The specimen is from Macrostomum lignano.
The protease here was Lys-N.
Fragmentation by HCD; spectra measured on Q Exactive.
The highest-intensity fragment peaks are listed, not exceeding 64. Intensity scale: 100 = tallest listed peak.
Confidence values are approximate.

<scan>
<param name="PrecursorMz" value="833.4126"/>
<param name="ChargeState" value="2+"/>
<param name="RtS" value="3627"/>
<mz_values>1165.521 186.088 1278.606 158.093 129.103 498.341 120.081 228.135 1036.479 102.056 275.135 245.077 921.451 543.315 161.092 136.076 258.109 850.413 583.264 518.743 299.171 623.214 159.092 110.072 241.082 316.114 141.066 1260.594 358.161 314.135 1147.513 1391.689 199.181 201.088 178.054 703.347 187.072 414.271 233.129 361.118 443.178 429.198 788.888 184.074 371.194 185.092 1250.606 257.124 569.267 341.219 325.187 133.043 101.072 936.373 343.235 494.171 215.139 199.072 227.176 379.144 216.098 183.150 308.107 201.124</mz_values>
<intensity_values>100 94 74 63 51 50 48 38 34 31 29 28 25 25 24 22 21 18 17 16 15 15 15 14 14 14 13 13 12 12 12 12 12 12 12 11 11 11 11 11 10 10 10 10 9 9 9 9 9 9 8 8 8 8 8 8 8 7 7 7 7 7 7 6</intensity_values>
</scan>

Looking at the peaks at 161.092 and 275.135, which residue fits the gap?
Gap 114.043: asparagine (N), residue mass 114.043.

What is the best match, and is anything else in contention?
KTIAEC[Carbamidomethyl]FADELINAA
Conf.: 0.99

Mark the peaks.
102.06: immonium E; 120.08: immonium F; 133.04: immonium C(cam); 158.09: int(NA-CO); 161.09: y2+; 186.09: int(NA); 187.07: int(AD); 199.18: int(LI-CO); 201.09: int(AE); 215.14: int(TI); 227.18: int(LI); 228.14: int(IN); 245.08: int(DE); 257.12: y3-H2O+; 258.11: y3-NH3+; 275.14: y3+; 299.17: int(INA); 308.11: int(C[Carbamidomethyl]F); 316.11: int(ADE); 341.22: int(LIN); 343.24: b3+; 358.16: int(DEL); 361.12: int(AEC[Carbamidomethyl]); 371.19: y4-NH3+; 379.14: int(C[Carbamidomethyl]FA); 414.27: b4+; 429.20: int(ADEL); 494.17: int(C[Carbamidomethyl]FAD); 518.74: b9++; 543.32: b5+; 583.26: b10++; 703.35: b6+; 788.89: b14++; 850.41: b7+; 921.45: b8+; 1036.48: b9+; 1147.51: b10-H2O+; 1165.52: b10+; 1250.61: a11+; 1260.59: b11-H2O+; 1278.61: b11+; 1391.69: b12+

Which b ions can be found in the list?
b3, b4, b5, b6, b7, b8, b9, b10, b11, b12 and b14.

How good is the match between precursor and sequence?
Calc. m/z 833.4113, error +1.6 ppm.

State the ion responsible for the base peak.
The peak at m/z 1165.521 is b10+: the first 10 residues (KTIAECFADE), charge 1+.

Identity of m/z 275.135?
The annotation at m/z 275.135 is y3+, which stands for the last 3 residues (NAA), charge 1+.